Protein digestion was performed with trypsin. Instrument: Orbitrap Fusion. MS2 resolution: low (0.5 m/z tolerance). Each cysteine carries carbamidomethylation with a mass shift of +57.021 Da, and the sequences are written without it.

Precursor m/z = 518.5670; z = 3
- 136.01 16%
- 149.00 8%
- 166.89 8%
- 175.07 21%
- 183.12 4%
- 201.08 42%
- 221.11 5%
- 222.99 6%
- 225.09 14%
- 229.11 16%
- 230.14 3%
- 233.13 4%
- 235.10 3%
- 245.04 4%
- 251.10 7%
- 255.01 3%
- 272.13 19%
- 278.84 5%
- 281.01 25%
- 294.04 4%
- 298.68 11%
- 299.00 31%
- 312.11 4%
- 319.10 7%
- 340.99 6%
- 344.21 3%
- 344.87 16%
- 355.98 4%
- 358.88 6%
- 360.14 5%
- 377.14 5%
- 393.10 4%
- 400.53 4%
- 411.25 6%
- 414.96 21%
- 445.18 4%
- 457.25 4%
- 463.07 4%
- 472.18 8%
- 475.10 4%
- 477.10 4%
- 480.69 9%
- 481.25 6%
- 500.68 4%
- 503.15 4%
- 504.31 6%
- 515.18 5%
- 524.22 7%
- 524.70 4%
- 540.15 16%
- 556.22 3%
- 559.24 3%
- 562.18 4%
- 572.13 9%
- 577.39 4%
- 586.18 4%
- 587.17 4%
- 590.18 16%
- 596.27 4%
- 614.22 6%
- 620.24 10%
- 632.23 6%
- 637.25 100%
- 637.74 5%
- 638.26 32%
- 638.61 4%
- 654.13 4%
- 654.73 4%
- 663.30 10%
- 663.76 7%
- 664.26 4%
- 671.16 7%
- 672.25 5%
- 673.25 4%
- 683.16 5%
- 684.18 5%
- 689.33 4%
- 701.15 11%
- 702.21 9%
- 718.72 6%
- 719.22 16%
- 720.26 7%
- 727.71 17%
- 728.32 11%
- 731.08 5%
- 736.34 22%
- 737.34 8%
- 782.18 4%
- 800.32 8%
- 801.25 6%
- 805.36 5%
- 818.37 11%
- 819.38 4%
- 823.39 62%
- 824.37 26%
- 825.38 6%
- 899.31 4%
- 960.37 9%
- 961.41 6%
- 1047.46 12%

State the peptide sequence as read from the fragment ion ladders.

For the precursor at m/z 518.5670 in charge state 3+, the neutral mass is 1552.679 Da.

The y series is read from the C-terminus and starts from water plus a proton (19.018):
y1 175.07: +156.05 = R
y3 377.14: +202.07 = a mass that would fit A + M, or D + S, or T + T
y4 540.15: +163.01 = Y
y5 637.25: +97.10 = P
y6 736.34: +99.09 = V
y7 823.39: +87.05 = S
y8 960.37: +136.98 = H
y9 1047.46: +87.09 = S
End of the y ladder to MH+: 506.23 = residues not identified by this step

We read the b series from the N-terminus, starting from a proton (1.007):
b2 229.11: +228.10 = a mass that would fit D + L/I, or E + V, or M + P, or N + N
b3 344.21: +115.10 = D
b? 818.37: +474.16 = residues not identified by this step

From b 344.21, y 1047.46 and the neutral mass: 163.02 = Y

The steps fix <228.10>DYSHSVPY<202.07>R, where a mass stands for residues that they leave open.

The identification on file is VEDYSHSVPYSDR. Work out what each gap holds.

The gap of 228.10 is VE, calculated 228.111.
The gap of 202.07 is SD, calculated 202.059.
Its calculated mass is 1552.679 Da, and the precursor gives 1552.679.

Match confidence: confident, 99%
Peak assignments:
| m/z | ion |
|---|---|
| 136.01 | imm. Y |
| 175.07 | y1 |
| 201.08 | a2 |
| 229.11 | b2 |
| 272.13 | y2-H2O |
| 344.21 | b3 |
| 377.14 | y3 |
| 480.69 | y8²⁺ |
| 524.22 | y9²⁺ |
| 540.15 | y4 |
| 620.24 | y5-NH3 |
| 637.25 | y5 |
| 663.30 | y11²⁺ |
| 727.71 | y12²⁺ |
| 736.34 | y6 |
| 737.34 | y6 M+1 |
| 800.32 | b7-H2O |
| 818.37 | b7 |
| 819.38 | b7 M+1 |
| 823.39 | y7 |
| 824.37 | y7 M+1 |
| 960.37 | y8 |
| 961.41 | y8 M+1 |
| 1047.46 | y9 |